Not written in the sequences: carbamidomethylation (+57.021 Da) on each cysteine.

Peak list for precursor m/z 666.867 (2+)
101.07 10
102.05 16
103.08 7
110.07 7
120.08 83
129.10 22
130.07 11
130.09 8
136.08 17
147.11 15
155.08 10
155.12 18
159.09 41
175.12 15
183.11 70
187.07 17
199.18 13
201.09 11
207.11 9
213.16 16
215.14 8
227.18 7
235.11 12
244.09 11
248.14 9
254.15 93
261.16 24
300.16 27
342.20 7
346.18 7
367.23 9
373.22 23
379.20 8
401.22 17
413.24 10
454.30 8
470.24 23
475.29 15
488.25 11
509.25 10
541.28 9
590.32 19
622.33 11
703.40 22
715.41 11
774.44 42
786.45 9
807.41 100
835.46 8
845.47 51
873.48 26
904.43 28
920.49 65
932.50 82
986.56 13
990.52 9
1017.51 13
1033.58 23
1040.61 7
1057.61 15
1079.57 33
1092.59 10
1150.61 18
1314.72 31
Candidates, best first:
- EGLLLGQLYGNR (99%)
Elemental formula: C59H97N17O18
Calculated monoisotopic mass: 1331.7197 Da
Share of listed intensity explained: 23%
Bond coverage: 8 of 11
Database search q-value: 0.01
Precursor neutral mass: 1331.719 Da
Order taken from the database: E1-G2, G6-Q7, G10-N11
Peak assignments: 101.07 immonium Q | 102.05 a1 | 136.08 immonium Y | 175.12 y1 | 187.07 b2 | 300.16 b3 | 346.18 y3 | 413.24 b4 | 509.25 y4 | 622.33 y5 | 807.41 y7 | 920.49 y8 | 1033.58 y9

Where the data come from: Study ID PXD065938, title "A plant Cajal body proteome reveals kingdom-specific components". The biological material was derived from Nicotiana benthamiana. Sample conditions: material: leaf nuclear fractions and isolated Cajal bodies; extract: fluorescence-activated sorted nuclei and particles, crosslink reversed; method: label-free, Orbitrap Exploris 480, top20 HCD; pooled peak list. Digestion: trypsin. Fragments with a clear isotope pattern were recalculated as singly charged ions.